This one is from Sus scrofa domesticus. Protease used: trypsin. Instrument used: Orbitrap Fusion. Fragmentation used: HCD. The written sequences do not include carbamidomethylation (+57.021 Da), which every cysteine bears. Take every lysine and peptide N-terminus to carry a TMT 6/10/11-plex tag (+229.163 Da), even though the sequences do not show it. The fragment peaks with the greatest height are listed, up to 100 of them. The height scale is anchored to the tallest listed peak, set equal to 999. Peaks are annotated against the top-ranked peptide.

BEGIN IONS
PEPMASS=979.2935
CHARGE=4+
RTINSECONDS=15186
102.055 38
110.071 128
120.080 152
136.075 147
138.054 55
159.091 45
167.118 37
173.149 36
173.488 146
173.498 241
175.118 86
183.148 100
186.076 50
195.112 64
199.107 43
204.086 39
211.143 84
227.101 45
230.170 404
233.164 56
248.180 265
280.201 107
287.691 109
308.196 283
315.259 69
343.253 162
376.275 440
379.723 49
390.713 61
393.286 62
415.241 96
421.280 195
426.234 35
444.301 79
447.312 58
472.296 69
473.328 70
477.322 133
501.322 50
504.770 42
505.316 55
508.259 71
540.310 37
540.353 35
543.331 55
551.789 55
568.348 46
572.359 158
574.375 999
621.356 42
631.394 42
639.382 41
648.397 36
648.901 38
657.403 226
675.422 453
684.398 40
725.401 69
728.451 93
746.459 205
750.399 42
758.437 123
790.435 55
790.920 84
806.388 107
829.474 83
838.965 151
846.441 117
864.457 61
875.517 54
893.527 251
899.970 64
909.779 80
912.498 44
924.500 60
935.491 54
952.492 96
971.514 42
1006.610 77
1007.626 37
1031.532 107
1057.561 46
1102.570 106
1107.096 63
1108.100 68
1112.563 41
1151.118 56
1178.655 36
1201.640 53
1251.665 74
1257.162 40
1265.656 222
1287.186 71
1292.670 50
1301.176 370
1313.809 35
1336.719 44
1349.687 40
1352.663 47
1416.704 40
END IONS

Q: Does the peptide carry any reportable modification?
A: No.

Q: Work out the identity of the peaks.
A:
y1	376.275
y2	477.322
y3	574.375
y3^2	287.691
y4	675.422
y5	746.459
y6	893.527
y7	1006.610
y10	1313.809
y10^2	657.403
b1	343.253
b2	444.301
b3	501.322
b4	572.359
b5	758.437
b6	829.474
b8	1031.532
b9	1102.570
b11	1352.663
b16^2	952.492
b18^2	1057.561
b19^2	1107.096
b23^2	1301.176
y5-H2O	728.451
y6-H2O	875.517
y10-H2O^2	648.397
b23-NH3^2	1292.670
a1	315.259
a3	473.328
int PP-CO	167.118
int PL-CO	183.148
int PP	195.112
int TP	199.107
int PL	211.143
int PPI	308.196
int PPII	421.280
int PPIIF	568.348
int PPIIFA	639.382
immonium E	102.055
immonium F	120.080
immonium Y	136.075
immonium W	159.091
intact tag	230.170
y10-H2O^2 M+1	648.901

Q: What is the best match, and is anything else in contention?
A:
#1 LTGAWASDAYSPQGLRPLVSTEAPPIIFATPTK, probability 0.99

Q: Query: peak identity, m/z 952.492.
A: The ion at m/z 952.492 is b16^2, corresponding to the first 16 residues (LTGAWASDAYSPQGLR), charge 2+.

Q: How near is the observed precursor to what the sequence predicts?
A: The calculated value is m/z 979.2922, and the resulting error is +1.4 ppm.

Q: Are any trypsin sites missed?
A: Missed sites: 0.